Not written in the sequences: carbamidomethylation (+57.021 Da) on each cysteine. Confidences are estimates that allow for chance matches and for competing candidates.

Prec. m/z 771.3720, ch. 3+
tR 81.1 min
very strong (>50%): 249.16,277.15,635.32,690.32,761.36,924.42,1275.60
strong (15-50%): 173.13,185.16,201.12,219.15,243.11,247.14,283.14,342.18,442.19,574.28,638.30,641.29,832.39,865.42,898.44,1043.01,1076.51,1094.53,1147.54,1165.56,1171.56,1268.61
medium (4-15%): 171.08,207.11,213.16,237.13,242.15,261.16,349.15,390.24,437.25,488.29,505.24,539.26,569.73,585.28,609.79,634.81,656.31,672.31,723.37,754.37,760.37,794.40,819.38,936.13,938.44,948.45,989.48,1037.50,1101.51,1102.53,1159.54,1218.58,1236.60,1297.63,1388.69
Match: VFLQM[Oxidation]PSEQAAGLYAGQYVHS
Certainty: 99%
Modified residues: oxidation on M5
Elemental formula: C104H154N26O32S
Error: -0.1 ppm
Matched intensity: 65%
Bond coverage: 14 of 20
Measured neutral mass: 2311.094 Da
Termini: one end was not made by the enzyme
Order not shown by the fragments: V1-F2, L3-Q4, P6-E8, G16-Q17, H20-S21
Ions assigned: 924.42 (y8+), 690.32 (y6+), 761.36 (y7+), 249.16 (internal LY-CO), 1275.60 (b12+), 277.15 (internal LY), 635.32 (b5+), 1094.53 (y10+), 243.11 (y2+), 574.28 (y11-H2O++), 247.14 (b2+), 1076.51 (b9+), 1165.56 (y11+), 342.18 (y3+), 442.19 (internal PSEQ), 219.15 (a2+), 1147.54 (b10+), 505.24 (y4+), 672.31 (y6-H2O+), 1388.69 (b13+), 948.45 (b8+), 488.29 (b4+), 242.15 (internal LQ), 1037.50 (y9+), 609.79 (y12-H2O++), 349.15 (internal GQY), 1218.58 (b11+), 237.13 (internal VH), 539.26 (y10-NH3++), 1236.60 (y12+)

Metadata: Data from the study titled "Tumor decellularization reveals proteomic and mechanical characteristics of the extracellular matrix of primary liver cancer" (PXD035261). The sample analysed here came from Homo sapiens. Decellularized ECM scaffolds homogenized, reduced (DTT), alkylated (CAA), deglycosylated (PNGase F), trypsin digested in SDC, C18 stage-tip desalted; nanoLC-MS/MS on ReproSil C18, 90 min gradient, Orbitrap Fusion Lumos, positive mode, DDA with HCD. Digested with trypsin. Recorded with HCD fragmentation (instrument: Orbitrap Fusion Lumos).